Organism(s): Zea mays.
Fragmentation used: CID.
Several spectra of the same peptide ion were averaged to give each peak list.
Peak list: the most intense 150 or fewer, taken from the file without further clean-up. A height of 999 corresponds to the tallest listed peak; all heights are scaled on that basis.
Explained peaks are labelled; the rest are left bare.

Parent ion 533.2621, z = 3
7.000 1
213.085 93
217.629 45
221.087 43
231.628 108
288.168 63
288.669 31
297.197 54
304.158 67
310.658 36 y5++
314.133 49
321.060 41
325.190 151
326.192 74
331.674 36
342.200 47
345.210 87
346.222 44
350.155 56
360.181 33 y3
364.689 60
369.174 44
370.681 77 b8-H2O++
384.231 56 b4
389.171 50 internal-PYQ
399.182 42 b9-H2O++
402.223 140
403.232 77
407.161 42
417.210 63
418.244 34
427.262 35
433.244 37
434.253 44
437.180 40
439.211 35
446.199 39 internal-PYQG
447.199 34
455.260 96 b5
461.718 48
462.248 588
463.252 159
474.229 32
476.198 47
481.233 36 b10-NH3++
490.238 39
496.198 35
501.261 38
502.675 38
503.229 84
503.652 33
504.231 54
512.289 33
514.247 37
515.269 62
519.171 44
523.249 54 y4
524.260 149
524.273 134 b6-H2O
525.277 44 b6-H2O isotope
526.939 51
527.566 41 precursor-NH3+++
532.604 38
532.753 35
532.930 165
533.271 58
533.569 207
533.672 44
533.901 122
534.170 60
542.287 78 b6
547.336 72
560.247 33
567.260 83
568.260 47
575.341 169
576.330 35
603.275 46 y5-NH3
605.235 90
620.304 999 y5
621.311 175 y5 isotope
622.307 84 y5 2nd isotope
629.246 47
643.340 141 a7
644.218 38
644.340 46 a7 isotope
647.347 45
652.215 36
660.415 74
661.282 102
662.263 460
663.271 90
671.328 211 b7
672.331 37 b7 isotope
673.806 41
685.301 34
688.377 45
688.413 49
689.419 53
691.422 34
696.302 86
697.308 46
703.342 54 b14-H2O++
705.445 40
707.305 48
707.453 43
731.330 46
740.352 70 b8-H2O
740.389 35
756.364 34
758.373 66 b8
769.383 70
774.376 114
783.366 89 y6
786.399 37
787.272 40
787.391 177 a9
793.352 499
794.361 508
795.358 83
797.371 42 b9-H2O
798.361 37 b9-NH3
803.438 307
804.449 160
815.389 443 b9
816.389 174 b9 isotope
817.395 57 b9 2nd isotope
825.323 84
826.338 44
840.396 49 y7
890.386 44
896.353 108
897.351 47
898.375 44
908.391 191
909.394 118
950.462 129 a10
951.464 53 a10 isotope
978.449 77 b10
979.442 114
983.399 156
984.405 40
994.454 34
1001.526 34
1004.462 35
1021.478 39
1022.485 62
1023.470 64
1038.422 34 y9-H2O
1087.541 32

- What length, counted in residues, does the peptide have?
  The peptide has 15 residues.

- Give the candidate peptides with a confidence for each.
  1. RGGLASESGYPYQGR | confident

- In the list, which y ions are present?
  y3, y4, y5, y6 and y7.

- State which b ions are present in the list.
  b4, b5, b6, b7, b8, b9 and b10.

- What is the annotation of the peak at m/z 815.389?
  The signal at m/z 815.389 corresponds to b9, namely the first 9 residues (RGGLASESG), charge 1+.

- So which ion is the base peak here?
  The ion at m/z 620.304 is y5, corresponding to the last 5 residues (PYQGR), charge 1+.